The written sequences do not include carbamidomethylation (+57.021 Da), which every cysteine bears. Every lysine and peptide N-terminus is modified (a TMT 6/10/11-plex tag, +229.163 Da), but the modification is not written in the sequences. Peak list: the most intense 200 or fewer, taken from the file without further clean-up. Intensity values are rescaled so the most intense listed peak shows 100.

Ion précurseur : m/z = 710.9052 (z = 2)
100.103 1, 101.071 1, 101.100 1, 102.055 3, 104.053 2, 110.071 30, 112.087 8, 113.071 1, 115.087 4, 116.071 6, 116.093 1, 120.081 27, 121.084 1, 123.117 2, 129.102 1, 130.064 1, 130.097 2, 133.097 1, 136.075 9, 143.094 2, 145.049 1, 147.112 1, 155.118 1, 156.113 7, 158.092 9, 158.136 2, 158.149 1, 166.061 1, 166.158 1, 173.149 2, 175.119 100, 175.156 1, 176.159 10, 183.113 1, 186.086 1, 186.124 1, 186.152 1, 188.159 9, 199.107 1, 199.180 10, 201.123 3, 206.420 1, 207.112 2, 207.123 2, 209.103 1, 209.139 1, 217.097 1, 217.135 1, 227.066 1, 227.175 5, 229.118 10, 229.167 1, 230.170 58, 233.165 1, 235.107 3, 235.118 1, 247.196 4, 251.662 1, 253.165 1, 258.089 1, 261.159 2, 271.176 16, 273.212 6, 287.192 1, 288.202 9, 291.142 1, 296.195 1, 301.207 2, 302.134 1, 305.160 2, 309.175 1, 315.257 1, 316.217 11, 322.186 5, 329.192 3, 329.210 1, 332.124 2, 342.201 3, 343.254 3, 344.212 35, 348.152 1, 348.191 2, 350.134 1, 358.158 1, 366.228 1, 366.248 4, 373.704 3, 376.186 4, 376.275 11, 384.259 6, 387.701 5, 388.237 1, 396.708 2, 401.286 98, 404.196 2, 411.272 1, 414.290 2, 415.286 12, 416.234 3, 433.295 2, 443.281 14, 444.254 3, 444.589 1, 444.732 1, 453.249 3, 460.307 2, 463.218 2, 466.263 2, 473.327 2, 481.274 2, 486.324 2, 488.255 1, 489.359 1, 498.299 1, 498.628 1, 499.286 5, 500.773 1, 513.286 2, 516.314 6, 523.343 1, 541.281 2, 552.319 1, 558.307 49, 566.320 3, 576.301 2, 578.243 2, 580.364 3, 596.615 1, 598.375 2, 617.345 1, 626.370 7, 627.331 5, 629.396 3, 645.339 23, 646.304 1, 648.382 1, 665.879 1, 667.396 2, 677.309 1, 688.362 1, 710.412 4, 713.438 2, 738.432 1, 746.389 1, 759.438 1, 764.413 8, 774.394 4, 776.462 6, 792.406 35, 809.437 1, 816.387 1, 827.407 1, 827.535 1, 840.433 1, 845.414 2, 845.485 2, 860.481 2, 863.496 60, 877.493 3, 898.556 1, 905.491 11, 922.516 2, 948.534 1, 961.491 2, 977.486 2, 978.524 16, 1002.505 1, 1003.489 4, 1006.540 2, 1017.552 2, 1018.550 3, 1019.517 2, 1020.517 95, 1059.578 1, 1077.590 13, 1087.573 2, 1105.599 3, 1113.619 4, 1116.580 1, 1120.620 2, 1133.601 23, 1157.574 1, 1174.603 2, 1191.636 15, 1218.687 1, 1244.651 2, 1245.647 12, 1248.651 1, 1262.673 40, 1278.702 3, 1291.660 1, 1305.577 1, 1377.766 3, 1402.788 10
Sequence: NVDSFLDLIR
ID confidence: almost certain, 99%
Modifications: only the fixed ones
Elemental formula: C61[13C]4H106N15[15N]O19
Precursor mass error: +2.4 ppm
Bonds covered: 9 of 9
Protein's organism: Nematostella vectensis
Measured neutral mass: 1419.796 Da
Matched peaks: y1 175.12; y2 288.20; y3 401.29; y4 516.31; y5 629.40; y6 776.46; y7 863.50; y8 978.52; y9 1077.59; b1 344.21; b2 443.28; b3 558.31; b4 645.34; b5 792.41; b6 905.49; b7 1020.52; b8 1133.60; y1-NH3 158.09; y2-NH3 271.18; y3-NH3 384.26; y4-H2O 498.30; y4-NH3 499.29; y6-NH3 759.44; y7-H2O 845.49; y8-NH3 961.49; y9-H2O 1059.58; b3-NH3 541.28; b4-H2O 627.33; b5-H2O 774.39; b7-H2O 1002.51; b7-NH3 1003.49; b8-NH3 1116.58; a1 316.22; a2 415.29; a4 617.35; a5 764.41; a6 877.49; a8 1105.60; int. LI-CO 199.18; int. LD-CO 201.12; int. SF-CO 207.11; int. SF-H2O 217.10; int. LI 227.18; int. LD 229.12; int. FL-CO 233.17; int. SF 235.11; int. FL 261.16; int. VDS 302.13; int. DSF-H2O 332.12; int. LDL 342.20; int. SFL 348.19; int. DSF 350.13; int. FLD 376.19; int. DSFL 463.22; immonium R-NH3 112.09; immonium F 120.08; whole tag 230.17; immonium F M+1 121.08

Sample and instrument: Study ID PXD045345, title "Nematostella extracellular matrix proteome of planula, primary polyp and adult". Taxon: Nematostella vectensis. Recorded for this sample: material: decellularized mesoglea (extracellular matrix). Protease for the digest: trypsin. Acquisition instrument: Q Exactive.